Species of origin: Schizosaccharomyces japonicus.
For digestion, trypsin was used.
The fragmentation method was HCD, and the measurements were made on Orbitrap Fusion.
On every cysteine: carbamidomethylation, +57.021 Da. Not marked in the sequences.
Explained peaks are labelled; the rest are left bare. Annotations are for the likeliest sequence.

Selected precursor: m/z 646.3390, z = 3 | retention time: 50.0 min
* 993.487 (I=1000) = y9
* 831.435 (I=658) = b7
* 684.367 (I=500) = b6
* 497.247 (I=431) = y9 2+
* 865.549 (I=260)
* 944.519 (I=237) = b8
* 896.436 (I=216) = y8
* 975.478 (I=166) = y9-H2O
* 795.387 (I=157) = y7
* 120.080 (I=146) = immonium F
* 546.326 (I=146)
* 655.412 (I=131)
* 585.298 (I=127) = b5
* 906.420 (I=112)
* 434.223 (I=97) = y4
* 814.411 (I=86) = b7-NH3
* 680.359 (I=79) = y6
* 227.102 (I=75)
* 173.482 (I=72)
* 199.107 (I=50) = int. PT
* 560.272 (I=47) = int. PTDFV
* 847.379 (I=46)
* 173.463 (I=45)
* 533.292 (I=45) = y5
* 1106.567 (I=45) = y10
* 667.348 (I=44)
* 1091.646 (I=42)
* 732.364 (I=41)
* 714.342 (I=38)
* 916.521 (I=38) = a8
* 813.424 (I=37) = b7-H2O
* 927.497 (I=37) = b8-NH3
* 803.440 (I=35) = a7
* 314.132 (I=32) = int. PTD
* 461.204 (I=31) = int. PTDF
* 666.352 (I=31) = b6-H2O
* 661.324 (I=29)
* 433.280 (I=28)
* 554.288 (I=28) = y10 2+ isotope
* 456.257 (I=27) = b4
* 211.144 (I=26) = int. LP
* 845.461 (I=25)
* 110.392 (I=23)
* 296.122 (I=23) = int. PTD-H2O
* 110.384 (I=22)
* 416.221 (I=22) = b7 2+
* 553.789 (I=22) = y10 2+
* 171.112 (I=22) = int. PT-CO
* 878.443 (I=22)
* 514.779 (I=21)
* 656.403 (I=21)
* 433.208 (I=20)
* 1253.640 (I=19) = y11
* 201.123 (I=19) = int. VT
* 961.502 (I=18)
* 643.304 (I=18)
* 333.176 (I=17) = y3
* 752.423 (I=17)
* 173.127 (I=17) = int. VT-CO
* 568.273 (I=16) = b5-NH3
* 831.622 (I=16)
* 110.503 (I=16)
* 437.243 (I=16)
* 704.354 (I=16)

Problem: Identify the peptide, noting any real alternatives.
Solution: {"KNNVEVFLPTDFVTADK": "99%"}

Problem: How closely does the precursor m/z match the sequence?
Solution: Taking 646.3387 as the calculated m/z, the error equals +0.5 ppm.

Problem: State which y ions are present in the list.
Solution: y3, y4, y5, y6, y7, y8, y9, y10 and y11.